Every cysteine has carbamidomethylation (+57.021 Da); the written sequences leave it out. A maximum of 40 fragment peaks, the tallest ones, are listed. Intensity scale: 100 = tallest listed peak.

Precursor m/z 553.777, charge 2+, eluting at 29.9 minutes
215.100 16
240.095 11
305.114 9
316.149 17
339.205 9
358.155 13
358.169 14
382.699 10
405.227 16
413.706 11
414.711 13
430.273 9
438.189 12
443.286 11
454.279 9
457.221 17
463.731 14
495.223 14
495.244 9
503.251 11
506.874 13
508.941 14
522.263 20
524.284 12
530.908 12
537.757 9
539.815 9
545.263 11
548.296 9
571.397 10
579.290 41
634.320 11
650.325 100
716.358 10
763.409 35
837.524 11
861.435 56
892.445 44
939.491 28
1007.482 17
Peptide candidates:
1. VDELAGAEFR - 0.99
PTMs: none | Bonds covered: 6 of 9 | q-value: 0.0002 | Organism: Caulobacter vibrioides | Observed mass: 1105.539 Da | Termini: one end was not made by the enzyme | Order not shown by the fragments: A7-R10
Peak assignments: y6 = 650.325 | y8 = 892.445 | y5 = 579.290 | y7 = 763.409 | y4 = 522.263 | y9 = 1007.482 | a3 = 316.149 | b4 = 457.221 | b2 = 215.100 | precursor-17^2+ = 545.263 | y9-18^2+ = 495.244

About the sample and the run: The sample was sourced from Caulobacter vibrioides NA1000. Sample details: strain: NA1000; material: whole cells. For digestion, trypsin was used. Instrument for these spectra: timsTOF Pro.